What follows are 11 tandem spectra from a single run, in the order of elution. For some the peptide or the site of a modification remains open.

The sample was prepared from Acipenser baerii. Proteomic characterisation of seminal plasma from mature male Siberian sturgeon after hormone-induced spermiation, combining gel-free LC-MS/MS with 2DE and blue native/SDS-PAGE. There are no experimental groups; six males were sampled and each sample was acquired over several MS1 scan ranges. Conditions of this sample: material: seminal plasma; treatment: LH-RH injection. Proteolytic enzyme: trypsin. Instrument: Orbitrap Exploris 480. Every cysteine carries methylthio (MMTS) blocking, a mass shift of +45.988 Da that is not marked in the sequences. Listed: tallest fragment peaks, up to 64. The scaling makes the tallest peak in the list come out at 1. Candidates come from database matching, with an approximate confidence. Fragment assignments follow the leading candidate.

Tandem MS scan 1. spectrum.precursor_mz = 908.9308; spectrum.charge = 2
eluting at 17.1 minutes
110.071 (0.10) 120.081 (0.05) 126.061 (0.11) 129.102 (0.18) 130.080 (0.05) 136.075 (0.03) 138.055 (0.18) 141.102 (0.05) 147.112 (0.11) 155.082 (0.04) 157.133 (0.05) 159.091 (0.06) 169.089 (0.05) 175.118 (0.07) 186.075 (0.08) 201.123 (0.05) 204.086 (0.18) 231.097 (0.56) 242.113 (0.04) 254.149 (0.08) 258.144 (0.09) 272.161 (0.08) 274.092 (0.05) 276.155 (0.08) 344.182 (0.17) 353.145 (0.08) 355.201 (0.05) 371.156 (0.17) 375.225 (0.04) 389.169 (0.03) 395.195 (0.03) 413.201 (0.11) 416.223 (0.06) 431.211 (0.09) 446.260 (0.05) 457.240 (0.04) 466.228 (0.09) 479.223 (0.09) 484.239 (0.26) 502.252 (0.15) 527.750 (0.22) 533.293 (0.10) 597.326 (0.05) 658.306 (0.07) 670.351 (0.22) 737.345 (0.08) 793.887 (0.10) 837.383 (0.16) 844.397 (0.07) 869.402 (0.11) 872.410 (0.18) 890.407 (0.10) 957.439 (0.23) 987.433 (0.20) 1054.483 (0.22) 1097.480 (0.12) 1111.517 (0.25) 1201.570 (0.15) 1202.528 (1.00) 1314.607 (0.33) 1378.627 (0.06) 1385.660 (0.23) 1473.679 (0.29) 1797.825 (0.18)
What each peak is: 147.112 (y1), 276.155 (y2), 375.225 (y3), 446.260 (y4), 533.293 (y5), 670.351 (y6), 872.410 (y8), 987.433 (y9), 1202.528 (y11), 658.306 (y12++), 1473.679 (y14), 737.345 (y14++), 793.887 (y15++), 231.097 (b2), 344.182 (b3), 431.211 (b4), 502.252 (b5), 129.102 (y1-H2O), 258.144 (y2-H2O), 1097.480 (y10-H2O), 413.201 (b4-H2O), 484.239 (b5-H2O), 597.326 (b6-H2O), 201.123 (int. LS), 254.149 (int. LSA-H2O), 272.161 (int. LSA), 110.071 (imm(H))
Sequences that fit:
1. TELSAISQN[Deamidated]SDHSAVEK	firm, 98%
Theoretical neutral mass: 1815.8487 Da | Explained intensity: 53% | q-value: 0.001 | Order not fixed by the main ion series: T1-E2, S7-Q8, S10-D11

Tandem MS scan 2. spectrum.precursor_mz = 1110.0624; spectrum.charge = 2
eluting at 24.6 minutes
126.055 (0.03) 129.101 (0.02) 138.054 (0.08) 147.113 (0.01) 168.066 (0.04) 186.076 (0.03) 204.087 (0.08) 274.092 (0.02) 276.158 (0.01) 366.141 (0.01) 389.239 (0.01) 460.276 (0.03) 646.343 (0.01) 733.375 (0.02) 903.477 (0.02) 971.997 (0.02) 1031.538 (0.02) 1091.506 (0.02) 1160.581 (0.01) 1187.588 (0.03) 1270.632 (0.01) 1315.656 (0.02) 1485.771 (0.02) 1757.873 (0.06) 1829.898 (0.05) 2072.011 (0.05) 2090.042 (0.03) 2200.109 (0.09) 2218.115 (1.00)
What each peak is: 147.113 (y1), 276.158 (y2), 389.239 (y3), 460.276 (y4), 646.343 (y6), 733.375 (y7), 903.477 (y9), 1031.538 (y11), 1160.581 (y12), 1187.588 (b10), 1315.656 (b12), 1485.771 (b14), 1829.898 (b18), 971.997 (b19++), 2072.011 (b20), 129.101 (y1-H2O), 2218.115 (p)
Sequences that fit:
1. TTEEARKELEGAGLSGEALEK selected as M+1	good, 90%
Theoretical neutral mass: 2217.1125 Da | Explained intensity: 73% | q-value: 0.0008 | Protein: Glucose-6-phosphate isomerase (EOD39_6121, A0A444UBL6) | Order not fixed by the main ion series: T1-L9, G11-A12, G13-L14, G16-E17

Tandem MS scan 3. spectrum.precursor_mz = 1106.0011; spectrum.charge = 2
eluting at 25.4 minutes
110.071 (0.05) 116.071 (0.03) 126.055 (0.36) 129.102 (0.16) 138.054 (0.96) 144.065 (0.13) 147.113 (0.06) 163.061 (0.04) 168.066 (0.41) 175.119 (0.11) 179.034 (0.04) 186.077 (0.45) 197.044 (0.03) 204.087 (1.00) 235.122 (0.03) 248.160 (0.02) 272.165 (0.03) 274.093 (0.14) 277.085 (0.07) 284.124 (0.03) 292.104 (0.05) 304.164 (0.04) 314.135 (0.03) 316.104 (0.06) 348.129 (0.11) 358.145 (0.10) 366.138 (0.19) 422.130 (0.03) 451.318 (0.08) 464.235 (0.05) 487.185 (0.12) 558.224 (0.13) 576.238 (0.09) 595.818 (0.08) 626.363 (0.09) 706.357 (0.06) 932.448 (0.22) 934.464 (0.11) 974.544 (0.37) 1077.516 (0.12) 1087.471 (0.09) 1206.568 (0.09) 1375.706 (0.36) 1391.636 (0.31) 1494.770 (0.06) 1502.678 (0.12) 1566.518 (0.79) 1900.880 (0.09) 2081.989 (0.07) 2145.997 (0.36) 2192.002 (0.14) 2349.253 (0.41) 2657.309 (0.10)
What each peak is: 147.113 (y1), 248.160 (y2), 464.235 (y4), 706.357 (y6), 932.448 (y8), 348.129 (b3), 129.102 (y1-H2O), 284.124 (b3-CH4SO)
Sequences that fit:
1. EAM[Oxidation]EALQSQEGSPEELDTTK selected as M+2	speculative, 30%
2. M[Oxidation]EAERDHLQDVYGQMKDK selected as M+2	speculative, 5%
The fragments do not clearly separate these candidates.

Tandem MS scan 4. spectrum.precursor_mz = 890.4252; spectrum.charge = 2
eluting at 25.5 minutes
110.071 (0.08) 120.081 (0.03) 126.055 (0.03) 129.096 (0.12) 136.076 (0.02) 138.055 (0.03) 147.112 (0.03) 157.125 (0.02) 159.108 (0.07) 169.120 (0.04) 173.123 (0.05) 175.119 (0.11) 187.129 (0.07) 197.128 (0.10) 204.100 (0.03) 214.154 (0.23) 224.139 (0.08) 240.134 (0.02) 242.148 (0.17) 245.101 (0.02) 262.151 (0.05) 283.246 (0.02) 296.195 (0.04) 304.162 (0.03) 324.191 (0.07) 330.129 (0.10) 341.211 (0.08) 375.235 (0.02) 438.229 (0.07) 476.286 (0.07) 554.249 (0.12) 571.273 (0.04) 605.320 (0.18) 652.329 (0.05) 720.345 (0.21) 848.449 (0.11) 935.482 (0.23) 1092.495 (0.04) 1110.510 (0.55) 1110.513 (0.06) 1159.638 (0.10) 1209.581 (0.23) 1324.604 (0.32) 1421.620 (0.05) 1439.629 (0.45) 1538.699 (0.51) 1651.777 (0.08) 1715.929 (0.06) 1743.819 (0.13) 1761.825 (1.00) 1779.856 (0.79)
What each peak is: 175.119 (y1), 262.151 (y2), 375.235 (y3), 1110.513 (y9), 1209.581 (y10), 1324.604 (y11), 1439.629 (y12), 1538.699 (y13), 1651.777 (y14), 242.148 (b2), 341.211 (b3), 571.273 (b5), 1092.495 (y9-H2O), 1421.620 (y12-H2O), 224.139 (b2-H2O), 324.191 (b3-NH3), 438.229 (b4-H2O), 652.329 (b6-H2O), 214.154 (a2)
Sequences that fit:
1. QLVDDVCSKD[Methyl]ELLSR	tentative, 50%
2. QLVDDVCSKDE[Methyl]LLSR	speculative, 25%
3. QLVDDVCSK[Methyl]DELLSR	speculative, 15%
Too few site-determining ions to place the modification firmly.
Protein: Serum albumin 2-like (alb2, A0AAD8GJV6)

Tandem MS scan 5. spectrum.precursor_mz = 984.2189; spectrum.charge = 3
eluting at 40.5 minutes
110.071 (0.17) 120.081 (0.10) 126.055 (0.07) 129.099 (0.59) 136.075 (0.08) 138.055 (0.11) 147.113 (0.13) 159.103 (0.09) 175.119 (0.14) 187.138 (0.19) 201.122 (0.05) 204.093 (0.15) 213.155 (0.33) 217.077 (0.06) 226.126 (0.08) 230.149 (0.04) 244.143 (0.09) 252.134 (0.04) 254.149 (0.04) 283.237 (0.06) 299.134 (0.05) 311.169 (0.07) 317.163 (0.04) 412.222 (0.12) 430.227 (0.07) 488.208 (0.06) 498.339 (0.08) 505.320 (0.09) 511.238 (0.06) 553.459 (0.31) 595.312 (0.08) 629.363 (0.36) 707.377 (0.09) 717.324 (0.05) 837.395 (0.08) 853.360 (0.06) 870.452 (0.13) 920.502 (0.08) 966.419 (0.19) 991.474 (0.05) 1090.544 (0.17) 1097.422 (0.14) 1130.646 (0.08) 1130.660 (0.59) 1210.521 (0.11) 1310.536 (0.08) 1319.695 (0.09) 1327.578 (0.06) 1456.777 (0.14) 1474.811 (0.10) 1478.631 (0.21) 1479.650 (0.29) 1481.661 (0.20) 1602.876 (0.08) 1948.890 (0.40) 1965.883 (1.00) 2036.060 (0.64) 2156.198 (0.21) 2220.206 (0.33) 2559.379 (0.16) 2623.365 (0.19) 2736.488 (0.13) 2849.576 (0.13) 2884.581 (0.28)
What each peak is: 147.113 (y1), 629.363 (y6), 920.502 (y8), 1130.660 (y10), 1602.876 (y14), 2220.206 (y19), 2623.365 (y23), 2736.488 (y24), 2849.576 (y25), 1474.811 (b13), 2156.198 (y19-CH4SO), 120.081 (imm(F)), 136.075 (imm(Y))
Sequences that fit:
1. VLISSTKPLM[Oxidation]FIQTDKPIYKPGQTVK selected as M+2	good, 85%
2. VLISSTKP[Oxidation]LMFIQTDKPIYKPGQTVK selected as M+2	speculative, 5%
Too few site-determining ions to place the modification firmly.
Theoretical neutral mass: 2947.6457 Da | Explained intensity: 24% | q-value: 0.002 | Protein: Alpha-2-macroglobulin-like protein 1 isoform X1 (A2ML1, A0AAD8CDQ7) | Order not fixed by the main ion series: S4-K7, P8-I12, T14-K16, P17-I18, Y19-K20, P21-V25

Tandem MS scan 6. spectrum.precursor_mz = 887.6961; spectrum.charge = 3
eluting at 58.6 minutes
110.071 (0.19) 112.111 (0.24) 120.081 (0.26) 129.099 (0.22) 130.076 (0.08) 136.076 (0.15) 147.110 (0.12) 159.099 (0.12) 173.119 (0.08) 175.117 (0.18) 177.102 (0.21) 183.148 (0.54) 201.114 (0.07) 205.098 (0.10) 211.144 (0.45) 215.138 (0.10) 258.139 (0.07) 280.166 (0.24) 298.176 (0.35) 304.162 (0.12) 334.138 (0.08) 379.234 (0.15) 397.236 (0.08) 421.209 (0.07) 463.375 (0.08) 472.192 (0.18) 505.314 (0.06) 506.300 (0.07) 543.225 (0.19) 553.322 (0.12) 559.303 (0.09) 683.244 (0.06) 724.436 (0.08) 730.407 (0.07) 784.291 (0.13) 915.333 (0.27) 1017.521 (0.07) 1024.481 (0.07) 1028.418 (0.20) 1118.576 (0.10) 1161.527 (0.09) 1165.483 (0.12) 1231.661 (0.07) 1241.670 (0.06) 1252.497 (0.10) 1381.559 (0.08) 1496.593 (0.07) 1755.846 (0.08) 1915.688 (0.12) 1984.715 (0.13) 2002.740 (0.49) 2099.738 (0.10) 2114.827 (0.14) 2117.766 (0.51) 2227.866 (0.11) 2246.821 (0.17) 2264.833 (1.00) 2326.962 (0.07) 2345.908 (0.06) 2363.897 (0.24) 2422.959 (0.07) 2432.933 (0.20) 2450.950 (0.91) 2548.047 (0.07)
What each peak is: 915.333 (y15++), 205.098 (b2), 334.138 (b3), 683.244 (b12-NH3++), 177.102 (a2), 110.071 (imm(H)), 120.081 (imm(F))
Sequences that fit:
1. GFEGILQSCCHDAHIDTCFLEKG	speculative, 25%

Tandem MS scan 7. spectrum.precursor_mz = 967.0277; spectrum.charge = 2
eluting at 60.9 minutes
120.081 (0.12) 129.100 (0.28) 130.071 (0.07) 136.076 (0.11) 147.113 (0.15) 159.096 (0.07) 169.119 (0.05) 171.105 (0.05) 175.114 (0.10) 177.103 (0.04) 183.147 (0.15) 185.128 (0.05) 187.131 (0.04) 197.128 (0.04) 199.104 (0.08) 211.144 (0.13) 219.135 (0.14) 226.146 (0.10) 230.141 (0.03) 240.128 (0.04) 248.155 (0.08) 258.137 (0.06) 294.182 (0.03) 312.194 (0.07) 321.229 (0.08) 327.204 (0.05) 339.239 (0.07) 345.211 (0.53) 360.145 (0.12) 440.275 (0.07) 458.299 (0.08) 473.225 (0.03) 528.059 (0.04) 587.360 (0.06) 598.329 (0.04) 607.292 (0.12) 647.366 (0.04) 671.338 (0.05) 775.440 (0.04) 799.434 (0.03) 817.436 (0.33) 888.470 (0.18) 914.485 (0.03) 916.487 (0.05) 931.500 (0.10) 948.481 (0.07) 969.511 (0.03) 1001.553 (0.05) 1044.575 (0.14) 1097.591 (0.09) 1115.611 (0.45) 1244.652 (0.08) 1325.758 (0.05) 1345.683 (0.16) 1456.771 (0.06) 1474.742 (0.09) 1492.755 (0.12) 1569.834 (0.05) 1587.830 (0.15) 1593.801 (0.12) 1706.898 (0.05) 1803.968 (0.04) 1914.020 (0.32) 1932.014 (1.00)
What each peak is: 147.113 (y1), 345.211 (y3), 458.299 (y4), 607.292 (y5), 888.470 (y8), 1001.553 (y9), 1244.652 (y11), 1345.683 (y12), 1492.755 (y13), 1593.801 (y14), 1706.898 (y15), 1803.968 (y16), 339.239 (b3), 587.360 (b5), 817.436 (b7), 931.500 (b8), 1044.575 (b9), 1115.611 (b10), 1325.758 (b12), 1474.742 (b13), 1587.830 (b14), 327.204 (y3-H2O), 321.229 (b3-H2O), 799.434 (b7-H2O), 1097.591 (b10-H2O), 598.329 (b11-NH3++), 1569.834 (b14-H2O), 185.128 (int. IA), 211.144 (int. PL), 294.182 (int. PLT-H2O), 312.194 (int. PLT), 360.145 (int. PIC), 473.225 (int. PICL), 120.081 (imm(F))
Sequences that fit:
1. KPLTFTENIAPICLPTK selected as M+1	firm, 99%
Theoretical neutral mass: 1931.0260 Da | Explained intensity: 54% | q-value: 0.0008 | Protein: Prothrombin (EOD39_5555, A0A444UDM5) | Order not fixed by the main ion series: P11-I12, P15-T16

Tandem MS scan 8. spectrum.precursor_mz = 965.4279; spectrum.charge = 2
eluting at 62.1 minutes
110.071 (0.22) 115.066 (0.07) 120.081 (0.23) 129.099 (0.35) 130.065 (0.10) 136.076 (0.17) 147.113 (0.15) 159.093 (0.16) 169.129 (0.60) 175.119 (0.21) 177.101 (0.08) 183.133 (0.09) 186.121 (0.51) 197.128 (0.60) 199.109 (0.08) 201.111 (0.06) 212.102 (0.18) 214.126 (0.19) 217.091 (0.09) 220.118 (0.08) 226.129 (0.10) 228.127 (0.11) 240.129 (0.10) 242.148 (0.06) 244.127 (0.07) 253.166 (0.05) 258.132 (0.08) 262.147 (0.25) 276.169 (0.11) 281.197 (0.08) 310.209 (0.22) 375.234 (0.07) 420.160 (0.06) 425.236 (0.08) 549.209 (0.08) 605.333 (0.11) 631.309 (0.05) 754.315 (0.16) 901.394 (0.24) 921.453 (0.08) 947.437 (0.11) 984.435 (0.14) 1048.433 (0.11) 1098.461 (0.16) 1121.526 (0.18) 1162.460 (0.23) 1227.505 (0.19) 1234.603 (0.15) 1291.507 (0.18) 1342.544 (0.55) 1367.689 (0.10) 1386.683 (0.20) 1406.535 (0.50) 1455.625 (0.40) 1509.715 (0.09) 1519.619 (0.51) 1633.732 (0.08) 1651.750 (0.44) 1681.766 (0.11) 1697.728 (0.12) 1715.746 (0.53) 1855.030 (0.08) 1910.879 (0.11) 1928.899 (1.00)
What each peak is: 175.119 (y1), 276.169 (y2), 375.234 (y3), 605.333 (y5), 754.315 (y6), 901.394 (y7), 1048.433 (y8), 1162.460 (y9), 1291.507 (y10), 1406.535 (y11), 1519.619 (y12), 1715.746 (y14), 1227.505 (y10-CH4SO), 1342.544 (y11-CH4SO), 1455.625 (y12-CH4SO), 1651.750 (y14-CH4SO), 1697.728 (y14-H2O), 186.121 (a2), 425.236 (int. PVLN[Deamidated]), 120.081 (imm(F))
Sequences that fit:
1. NVPVLN[Deamidated]ENM[Oxidation]FCTEVTR selected as M+1	fair, 75%
2. N[Deamidated]VPVLN[Deamidated]ENM[Oxidation]FCTEVTR	speculative, 10%
A deamidated peptide is hard to tell from a heavier isotope of the unmodified one.
Protein: Haptoglobin (EOD39_4863, A0A444UGK7)

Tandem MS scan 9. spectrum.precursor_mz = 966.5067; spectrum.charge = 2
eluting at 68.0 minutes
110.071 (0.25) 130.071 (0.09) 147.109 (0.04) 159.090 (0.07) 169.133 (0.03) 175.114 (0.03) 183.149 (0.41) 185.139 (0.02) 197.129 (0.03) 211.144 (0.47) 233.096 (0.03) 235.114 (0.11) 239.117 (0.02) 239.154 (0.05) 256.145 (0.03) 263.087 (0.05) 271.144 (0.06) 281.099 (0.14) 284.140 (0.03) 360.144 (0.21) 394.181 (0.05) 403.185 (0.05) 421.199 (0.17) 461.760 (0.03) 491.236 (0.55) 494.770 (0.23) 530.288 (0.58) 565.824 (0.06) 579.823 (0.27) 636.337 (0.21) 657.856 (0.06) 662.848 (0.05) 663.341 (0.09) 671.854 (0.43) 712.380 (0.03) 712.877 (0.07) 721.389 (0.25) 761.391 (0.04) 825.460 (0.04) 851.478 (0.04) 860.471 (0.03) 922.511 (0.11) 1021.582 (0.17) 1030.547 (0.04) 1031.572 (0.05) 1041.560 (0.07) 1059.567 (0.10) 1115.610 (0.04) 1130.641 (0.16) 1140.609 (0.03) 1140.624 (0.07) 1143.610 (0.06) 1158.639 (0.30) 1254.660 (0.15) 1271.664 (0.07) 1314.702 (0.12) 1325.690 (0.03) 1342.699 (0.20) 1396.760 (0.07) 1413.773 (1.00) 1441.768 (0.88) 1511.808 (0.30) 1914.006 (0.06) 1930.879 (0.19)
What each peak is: 281.099 (y2), 394.181 (y3), 491.236 (y4), 1511.808 (y14), 284.140 (b2), 421.199 (b3), 761.391 (b6), 1143.610 (b10), 1271.664 (b11), 636.337 (b11++), 1342.699 (b12), 671.854 (b12++), 1441.768 (b13), 721.389 (b13++), 263.087 (y2-H2O), 403.185 (b3-H2O), 662.848 (b12-H2O++), 663.341 (b12-NH3++), 712.380 (b13-H2O++), 712.877 (b13-NH3++), 256.145 (a2), 1115.610 (a10), 1314.702 (a12), 1413.773 (a13), 169.133 (int. VP-CO), 183.149 (int. PL-CO), 197.129 (int. VP), 211.144 (int. PL), 360.144 (int. PLC), 110.071 (imm(H)), 159.090 (imm(W))
Sequences that fit:
1. WPHPSRPTAIQAVPLCL	firm, 99%
Theoretical neutral mass: 1930.9910 Da | Explained intensity: 65% | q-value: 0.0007 | Protein: Riboflavin-binding protein-like (RBP, A0AAD8FQZ3) | Order not fixed by the main ion series: W1-P2, P4-R6, P7-I10, C16-L17

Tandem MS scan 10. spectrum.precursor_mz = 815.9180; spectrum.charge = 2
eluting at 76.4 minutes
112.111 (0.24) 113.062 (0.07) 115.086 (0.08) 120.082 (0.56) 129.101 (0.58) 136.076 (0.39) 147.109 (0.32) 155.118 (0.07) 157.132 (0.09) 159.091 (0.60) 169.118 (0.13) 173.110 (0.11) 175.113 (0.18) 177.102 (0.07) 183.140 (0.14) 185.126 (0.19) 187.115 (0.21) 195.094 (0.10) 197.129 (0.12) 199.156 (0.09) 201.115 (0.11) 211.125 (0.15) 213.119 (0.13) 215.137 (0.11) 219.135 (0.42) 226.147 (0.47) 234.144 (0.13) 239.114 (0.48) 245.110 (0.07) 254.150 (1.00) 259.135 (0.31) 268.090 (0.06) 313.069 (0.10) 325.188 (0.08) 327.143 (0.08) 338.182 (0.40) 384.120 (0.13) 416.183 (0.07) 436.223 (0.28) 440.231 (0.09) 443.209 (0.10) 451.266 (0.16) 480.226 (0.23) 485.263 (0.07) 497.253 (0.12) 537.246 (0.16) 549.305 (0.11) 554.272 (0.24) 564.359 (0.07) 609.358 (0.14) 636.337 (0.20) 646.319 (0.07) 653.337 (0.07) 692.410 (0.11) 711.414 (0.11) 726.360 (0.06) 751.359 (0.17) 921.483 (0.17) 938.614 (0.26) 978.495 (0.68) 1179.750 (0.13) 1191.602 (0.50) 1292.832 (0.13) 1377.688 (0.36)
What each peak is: 234.144 (y2), 436.223 (y4), 549.305 (y5), 636.337 (y6), 751.359 (y7), 921.483 (y9), 978.495 (y10), 1191.602 (y13), 1377.688 (y14), 254.150 (b2), 440.231 (b3), 497.253 (b4), 554.272 (b5), 653.337 (b6), 129.101 (y1-H2O), 480.226 (b4-NH3), 537.246 (b5-NH3), 112.111 (a1), 159.091 (imm(W))
Sequences that fit:
1. [Delta:H(2)C(2)]-INWGGVGGIDSIMASK	fair, 75%

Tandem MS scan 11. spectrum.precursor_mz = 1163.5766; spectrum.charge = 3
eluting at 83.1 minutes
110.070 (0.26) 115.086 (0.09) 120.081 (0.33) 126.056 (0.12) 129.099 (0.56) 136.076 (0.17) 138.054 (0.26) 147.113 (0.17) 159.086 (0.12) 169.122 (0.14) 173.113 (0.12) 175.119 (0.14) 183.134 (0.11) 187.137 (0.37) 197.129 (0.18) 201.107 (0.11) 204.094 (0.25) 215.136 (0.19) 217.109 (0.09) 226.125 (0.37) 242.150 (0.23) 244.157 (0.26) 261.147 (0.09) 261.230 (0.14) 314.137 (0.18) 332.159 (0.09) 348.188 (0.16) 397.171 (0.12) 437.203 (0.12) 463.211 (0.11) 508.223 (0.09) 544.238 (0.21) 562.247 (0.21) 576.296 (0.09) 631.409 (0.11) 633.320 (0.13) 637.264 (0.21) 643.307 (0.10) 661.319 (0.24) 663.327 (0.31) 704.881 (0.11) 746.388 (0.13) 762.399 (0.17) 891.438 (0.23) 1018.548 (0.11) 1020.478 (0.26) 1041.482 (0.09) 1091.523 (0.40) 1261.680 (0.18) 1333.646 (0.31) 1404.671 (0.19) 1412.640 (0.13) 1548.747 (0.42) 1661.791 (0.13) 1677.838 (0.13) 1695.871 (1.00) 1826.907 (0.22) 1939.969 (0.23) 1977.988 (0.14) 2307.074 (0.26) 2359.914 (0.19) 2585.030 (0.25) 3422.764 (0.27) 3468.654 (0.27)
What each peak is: 147.113 (y1), 348.188 (y4), 463.211 (y5), 576.296 (y6), 663.327 (y7), 762.399 (y8), 891.438 (y9), 1020.478 (y10), 1091.523 (y11), 1333.646 (y13), 1404.671 (y14), 1548.747 (y16), 1661.791 (y17), 215.136 (b2), 1261.680 (b12), 704.881 (b13++), 1695.871 (b16), 1826.907 (b17), 1939.969 (b18), 197.129 (b2-H2O), 242.150 (b5-H2O++), 746.388 (b14-H2O++), 1677.838 (b16-H2O), 110.070 (imm(H)), 120.081 (imm(F))
Sequences that fit:
1. TIGTKPVAHIDQFTADMLGSAELAEEVSLDGSGK selected as M+1	firm, 99%
Theoretical neutral mass: 3486.7188 Da | Explained intensity: 47% | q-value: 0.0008 | Order not fixed by the main ion series: T1-I2, G3-Q12, T14-D16, G19-S20, E22-L23, G31-G33